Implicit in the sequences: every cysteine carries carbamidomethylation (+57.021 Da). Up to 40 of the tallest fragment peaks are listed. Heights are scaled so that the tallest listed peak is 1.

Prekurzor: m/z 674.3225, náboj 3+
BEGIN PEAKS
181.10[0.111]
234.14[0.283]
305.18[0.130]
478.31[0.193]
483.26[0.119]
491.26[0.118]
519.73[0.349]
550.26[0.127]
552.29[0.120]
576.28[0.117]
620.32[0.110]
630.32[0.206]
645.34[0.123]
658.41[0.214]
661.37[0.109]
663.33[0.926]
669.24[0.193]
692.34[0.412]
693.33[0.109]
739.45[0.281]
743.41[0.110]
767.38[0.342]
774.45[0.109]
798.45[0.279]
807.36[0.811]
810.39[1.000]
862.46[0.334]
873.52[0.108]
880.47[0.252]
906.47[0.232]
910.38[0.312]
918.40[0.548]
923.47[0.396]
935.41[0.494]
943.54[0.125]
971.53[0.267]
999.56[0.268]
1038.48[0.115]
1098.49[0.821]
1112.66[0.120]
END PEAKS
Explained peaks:
  234.14 y2+
  305.18 y3+
  483.26 int(PVTGQ)
  491.26 y4+
  552.29 int(QFLY)
  630.32 int(PVTGQF)
  663.33 b6+
  692.34 y6+
  807.36 y7+
  810.39 b7+
  918.40 y8-NH3+
  923.47 b8+
  935.41 y8+
  1098.49 y9+
Candidate peptides:
1. [Carbamyl]-HPVTGQFLYQDSNWASK 0.99
Formula: C91H129N25O28; Mass error: +0.9 ppm; Protein match: Transferrin receptor protein 1 (TFRC, P02786); Organism: Homo sapiens; Measured neutral mass: 2019.946 Da; Order not fixed by the main ion series: H1-Q6, S12-N13, S16-K17

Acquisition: The sample was prepared from Homo sapiens. Experimental condition: strain: U2OS; treatment: hydroxyurea; time: 2 h; extract: His10-SUMO-2 conjugate purification (denaturing). Enzymatic digestion was performed using trypsin. The fragmentation method was HCD.